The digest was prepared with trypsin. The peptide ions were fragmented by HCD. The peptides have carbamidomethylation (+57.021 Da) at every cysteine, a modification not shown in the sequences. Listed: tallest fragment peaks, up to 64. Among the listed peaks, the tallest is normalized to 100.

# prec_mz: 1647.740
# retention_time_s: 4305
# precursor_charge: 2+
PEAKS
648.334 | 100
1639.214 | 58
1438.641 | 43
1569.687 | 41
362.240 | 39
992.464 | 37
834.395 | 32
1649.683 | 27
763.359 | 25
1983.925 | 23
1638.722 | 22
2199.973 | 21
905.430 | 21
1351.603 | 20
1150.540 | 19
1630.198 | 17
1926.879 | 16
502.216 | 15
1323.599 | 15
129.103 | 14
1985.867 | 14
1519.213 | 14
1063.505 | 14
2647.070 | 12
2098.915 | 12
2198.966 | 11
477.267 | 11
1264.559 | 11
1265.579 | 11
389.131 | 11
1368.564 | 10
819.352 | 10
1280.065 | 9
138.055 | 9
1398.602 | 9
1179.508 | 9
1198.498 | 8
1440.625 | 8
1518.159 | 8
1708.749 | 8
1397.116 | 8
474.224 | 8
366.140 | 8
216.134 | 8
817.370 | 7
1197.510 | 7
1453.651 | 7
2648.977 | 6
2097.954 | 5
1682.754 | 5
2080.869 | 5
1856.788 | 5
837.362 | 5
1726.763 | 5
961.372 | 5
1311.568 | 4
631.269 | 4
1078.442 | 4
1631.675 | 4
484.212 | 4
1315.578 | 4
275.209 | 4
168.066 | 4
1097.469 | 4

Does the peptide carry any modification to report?
Yes (deamidation on N26).

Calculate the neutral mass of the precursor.
Using (m/z − 1.00728) × 2, the mass is 3293.465 Da.

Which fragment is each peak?
y2 +KK = 275.209 | y3 +S = 362.240 | y4 +D = 477.267 | y6 +GN = 648.334 | y7 +N(+0.98) = 763.359 | y8 +A = 834.395 | y9 +A = 905.430 | y10 +S = 992.464 | y11 +A = 1063.505 | y12 +S = 1150.540 | y13 +N = 1264.559 | y14 +S = 1351.603 | y15 +S = 1438.641 | y16 +M = 1569.687 | y17 +I = 1682.754 | y19 +PF = 1926.879 | y20 +G = 1983.925 | y21 +N = 2097.954 | y22 +T = 2198.966 | y25++ +TCV = 1280.065 | y26++ +S = 1323.599 | y27++ +F = 1397.116 | y28++ +L = 1453.651 | b4 = 389.131 | b5 +L = 502.216 | b8 +FST = 837.362 | b11 +CVT = 1197.510 | b12 +N = 1311.568 | b13 +G = 1368.564 | b17 = 1856.788 | y1-H2O = 129.103 | y8-NH3 = 817.370 | b5-H2O = 484.212 | b6-H2O = 631.269 | b8-H2O = 819.352 | b10-H2O = 1078.442 | b11-H2O = 1179.508 | b16-NH3 = 1708.749 | parent-H2O++ = 1638.722 | parent-NH3++ = 1639.214 | int SK = 216.134 | y22 isotope = 2199.973

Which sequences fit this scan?
* GSDELFSTCVTNGPFIMSSNSASAAN(+0.98)GNDSKK (99%)

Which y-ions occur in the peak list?
y2, y3, y4, y6, y7, y8, y9, y10, y11, y12, y13, y14, y15, y16, y17, y19, y20, y21, y22, y25, y26, y27 and y28.

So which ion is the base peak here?
Assignment for m/z 648.334: y6, i.e. the last 6 residues (GNDSKK), charge 1+.

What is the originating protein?
Polypyrimidine tract-binding protein 1 (PTBP1, P26599), residues 15 to 46.

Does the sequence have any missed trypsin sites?
It contains 1, located after K31.